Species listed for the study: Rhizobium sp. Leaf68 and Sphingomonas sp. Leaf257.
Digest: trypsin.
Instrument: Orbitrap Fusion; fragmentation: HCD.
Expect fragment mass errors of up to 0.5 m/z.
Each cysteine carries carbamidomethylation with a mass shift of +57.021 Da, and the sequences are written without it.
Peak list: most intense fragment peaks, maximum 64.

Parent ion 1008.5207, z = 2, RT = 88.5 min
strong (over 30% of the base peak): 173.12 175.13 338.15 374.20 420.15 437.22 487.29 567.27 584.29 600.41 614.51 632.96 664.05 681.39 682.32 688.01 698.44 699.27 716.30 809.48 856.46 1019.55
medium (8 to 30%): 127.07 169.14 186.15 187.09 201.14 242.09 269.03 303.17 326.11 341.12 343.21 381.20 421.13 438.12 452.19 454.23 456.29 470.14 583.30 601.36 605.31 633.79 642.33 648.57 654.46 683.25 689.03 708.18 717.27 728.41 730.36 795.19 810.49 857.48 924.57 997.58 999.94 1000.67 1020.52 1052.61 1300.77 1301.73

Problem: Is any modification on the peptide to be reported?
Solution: No, there is none to report.

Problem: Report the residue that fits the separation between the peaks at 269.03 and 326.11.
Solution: The match is glycine (G): gap 57.08, residue mass 57.02.

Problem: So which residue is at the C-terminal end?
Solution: That is arginine (R).

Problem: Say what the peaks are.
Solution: y3 374.20, y8 1019.55, b7 716.30, b6-NH3 584.29, b5-NH3 437.22, y7 856.46, b7-NH3 699.27, y4 487.29, y1 175.13, y9^2 567.27, y5 600.41, y8 M+1 1020.52, b7 M+1 717.27, b5 454.23, y6 728.41, b3 269.03, y11 1300.77, b4 326.11, a2 127.07, y2 303.17, b10 997.58, y11 M+1 1301.73, y7 M+1 857.48, b6-H2O 583.30

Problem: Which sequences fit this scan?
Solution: GPNGQFDPALYQQLLAQR
Assignment confidence: 99%
Competing matches: none